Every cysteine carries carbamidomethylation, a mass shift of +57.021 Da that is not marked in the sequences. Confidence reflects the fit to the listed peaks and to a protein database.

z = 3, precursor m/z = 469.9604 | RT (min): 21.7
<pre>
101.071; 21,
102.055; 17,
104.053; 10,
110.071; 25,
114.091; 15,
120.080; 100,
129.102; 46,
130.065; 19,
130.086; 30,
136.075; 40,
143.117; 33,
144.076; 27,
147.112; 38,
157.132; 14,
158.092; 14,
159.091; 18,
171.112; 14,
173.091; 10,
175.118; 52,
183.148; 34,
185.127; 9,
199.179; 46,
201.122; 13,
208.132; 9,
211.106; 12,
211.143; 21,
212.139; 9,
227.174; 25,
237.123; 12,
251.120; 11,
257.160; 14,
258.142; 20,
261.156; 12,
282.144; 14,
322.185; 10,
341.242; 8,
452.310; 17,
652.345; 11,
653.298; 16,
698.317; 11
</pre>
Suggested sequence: LLPLLSHQLFVK (60%)
Measured neutral mass: 1406.859 Da
Fragment annotation:
mz,ion
101.071,immonium Q
110.071,immonium H
120.080,immonium F
129.102,y1-18
130.086,y1-17
147.112,y1
199.179,a2
227.174,b2

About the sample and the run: Enzyme used for proteolysis: trypsin. The peptide ions were fragmented by HCD; the mass spectrometer was Q Exactive HF.